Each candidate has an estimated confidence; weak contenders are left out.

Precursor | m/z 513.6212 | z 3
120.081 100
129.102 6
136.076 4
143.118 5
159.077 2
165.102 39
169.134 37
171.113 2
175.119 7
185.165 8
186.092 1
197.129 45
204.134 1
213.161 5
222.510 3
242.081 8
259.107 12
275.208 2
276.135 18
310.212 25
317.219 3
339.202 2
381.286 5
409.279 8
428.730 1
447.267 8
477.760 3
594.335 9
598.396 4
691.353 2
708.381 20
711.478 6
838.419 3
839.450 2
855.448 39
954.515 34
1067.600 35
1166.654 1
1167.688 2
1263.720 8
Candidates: {"FQPVIVFNFSK[+57.0215]R": "75%"}
Measured neutral mass: 1537.842 Da
Labelled peaks: 120.08 = imm F; 169.13 = internal PV-28; 175.12 = y_1; 185.17 = internal VI-28; 197.13 = internal PV; 213.16 = internal VI; 259.11 = b_2-17; 276.14 = b_2; 310.21 = internal PVI; 409.28 = internal PVIV; 447.27 = y_3; 477.76 = y_7^2+; 594.34 = y_4; 691.35 = y_5-17; 708.38 = y_5; 838.42 = y_6-17; 855.45 = y_6; 954.52 = y_7; 1067.60 = y_8; 1263.72 = y_10

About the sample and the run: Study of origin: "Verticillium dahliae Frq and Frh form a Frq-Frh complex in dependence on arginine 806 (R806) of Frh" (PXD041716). The sample was prepared from Verticillium dahliae JR2. Recorded for this sample: strain: JR2; material: mycelium; medium: simulated xylem medium; time: 2 days; extract: GFP pull-down eluate. The protease used was trypsin. The measurements were made on Q Exactive HF. Multiply charged fragments may be listed at their singly charged m/z, since the data were charge-deconvoluted.